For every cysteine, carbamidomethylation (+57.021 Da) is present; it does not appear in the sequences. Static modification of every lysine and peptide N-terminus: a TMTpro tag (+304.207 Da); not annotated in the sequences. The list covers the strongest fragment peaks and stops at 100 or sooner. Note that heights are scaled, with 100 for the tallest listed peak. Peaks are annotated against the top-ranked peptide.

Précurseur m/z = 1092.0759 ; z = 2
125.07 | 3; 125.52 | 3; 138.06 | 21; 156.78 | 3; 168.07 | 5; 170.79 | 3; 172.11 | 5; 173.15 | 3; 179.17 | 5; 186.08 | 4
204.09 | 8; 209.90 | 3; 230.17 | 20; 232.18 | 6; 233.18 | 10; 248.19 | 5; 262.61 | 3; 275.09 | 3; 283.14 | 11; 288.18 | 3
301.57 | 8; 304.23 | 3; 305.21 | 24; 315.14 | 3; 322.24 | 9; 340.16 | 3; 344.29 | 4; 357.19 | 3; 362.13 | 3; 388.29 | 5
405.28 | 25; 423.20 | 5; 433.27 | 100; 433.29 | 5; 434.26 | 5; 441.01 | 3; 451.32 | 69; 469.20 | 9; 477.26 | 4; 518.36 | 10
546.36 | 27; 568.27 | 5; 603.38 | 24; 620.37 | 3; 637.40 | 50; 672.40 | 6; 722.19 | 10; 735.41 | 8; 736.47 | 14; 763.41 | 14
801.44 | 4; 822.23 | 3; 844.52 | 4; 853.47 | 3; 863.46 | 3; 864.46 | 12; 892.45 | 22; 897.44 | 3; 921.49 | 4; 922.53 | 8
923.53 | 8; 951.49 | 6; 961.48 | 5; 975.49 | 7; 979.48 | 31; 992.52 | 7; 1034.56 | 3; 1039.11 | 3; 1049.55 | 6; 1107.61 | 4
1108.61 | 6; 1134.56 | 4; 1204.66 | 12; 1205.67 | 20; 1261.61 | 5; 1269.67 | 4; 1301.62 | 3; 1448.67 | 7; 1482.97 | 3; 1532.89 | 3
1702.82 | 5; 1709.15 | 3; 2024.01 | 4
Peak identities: 433.27 [b1], 451.32 [y1], 637.40 [y2], 979.48 [b6], 546.36 [b2], 405.28 [a1], 305.21 [tag ion], 603.38 [b3], 892.45 [b5], 763.41 [b4], 736.47 [y3], 1204.66 [y8], 864.46 [a5], 283.14 [internal PGQ], 518.36 [a2], 469.20 [internal PGQGE], 735.41 [a4], 923.53 [y5 13C], 922.53 [y5], 951.49 [a6], 961.48 [b6-H2O], 1261.61 [b9], 568.27 [internal PGQGEV], 1107.61 [y7], 340.16 [internal PGQG], 620.37 [y2-NH3], 1301.62 [b10-NH3]
Interpretation: QLGCESPGQGEVWK (almost certain)
Mods: only the fixed ones | Formula: C83[13C]14H153N21[15N]4O29S | Theoretical neutral mass: 2182.1338 Da | Share of listed intensity explained: 63% | Bonds covered: 11 of 13 | Neutral mass: 2182.137 Da | Order taken from the database: G8-Q9, G10-E11

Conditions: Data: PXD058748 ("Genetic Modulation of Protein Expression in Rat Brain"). Sample organism: Rattus norvegicus. Experimental condition: material: whole brain. Peptides were produced with trypsin as the protease. Which instrument and fragmentation? Orbitrap Fusion and HCD.